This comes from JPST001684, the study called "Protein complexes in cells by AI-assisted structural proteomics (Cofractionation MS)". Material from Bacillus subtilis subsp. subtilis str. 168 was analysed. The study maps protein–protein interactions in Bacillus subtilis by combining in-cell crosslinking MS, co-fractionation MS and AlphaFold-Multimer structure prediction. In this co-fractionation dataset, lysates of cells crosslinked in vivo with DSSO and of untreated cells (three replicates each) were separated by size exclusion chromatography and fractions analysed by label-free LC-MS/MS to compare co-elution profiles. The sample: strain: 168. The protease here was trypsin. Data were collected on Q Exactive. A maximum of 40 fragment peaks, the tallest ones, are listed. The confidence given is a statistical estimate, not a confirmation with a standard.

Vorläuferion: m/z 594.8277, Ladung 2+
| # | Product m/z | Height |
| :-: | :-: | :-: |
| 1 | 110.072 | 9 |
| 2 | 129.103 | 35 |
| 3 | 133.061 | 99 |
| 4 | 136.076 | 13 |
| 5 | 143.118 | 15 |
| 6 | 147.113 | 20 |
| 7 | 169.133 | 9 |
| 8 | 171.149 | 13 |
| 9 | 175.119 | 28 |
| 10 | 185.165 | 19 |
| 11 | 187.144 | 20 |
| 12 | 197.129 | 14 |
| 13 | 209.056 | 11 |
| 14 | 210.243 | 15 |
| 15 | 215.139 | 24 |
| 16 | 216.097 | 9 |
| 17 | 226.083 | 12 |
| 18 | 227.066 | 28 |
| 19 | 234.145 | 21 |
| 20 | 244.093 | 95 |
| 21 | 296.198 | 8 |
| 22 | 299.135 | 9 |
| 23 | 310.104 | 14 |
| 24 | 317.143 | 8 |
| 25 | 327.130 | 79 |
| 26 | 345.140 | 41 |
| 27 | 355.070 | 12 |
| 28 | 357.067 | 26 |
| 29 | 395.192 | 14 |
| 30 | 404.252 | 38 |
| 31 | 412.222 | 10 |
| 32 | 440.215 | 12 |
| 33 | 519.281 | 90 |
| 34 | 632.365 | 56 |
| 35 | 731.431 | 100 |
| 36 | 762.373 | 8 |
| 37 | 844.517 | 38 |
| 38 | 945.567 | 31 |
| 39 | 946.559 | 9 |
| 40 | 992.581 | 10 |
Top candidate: DQTIVIN[+0.9840]GLSK
Probability: 99%
Modifications: deamidation on N7 | Formula: C51H89N13O19 | Matched intensity: 69% | Bond coverage: 8 of 10 | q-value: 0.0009 | Taxon: Bacillus subtilis | Neutral mass: 1187.641 Da | Stretches of unproven order: D1-Q2, G8-L9
Ions assigned: [(147.113, "y1"), (234.145, "y2"), (404.252, "y4"), (519.281, "y5"), (632.365, "y6"), (731.431, "y7"), (844.517, "y8"), (945.567, "y9"), (244.093, "b2"), (345.140, "b3"), (129.103, "y1-H2O"), (226.083, "b2-H2O"), (227.066, "b2-NH3"), (327.130, "b3-H2O"), (440.215, "b4-H2O"), (216.097, "a2"), (317.143, "a3"), (187.144, "internal TI-CO"), (197.129, "internal TI-H2O"), (215.139, "internal TI")]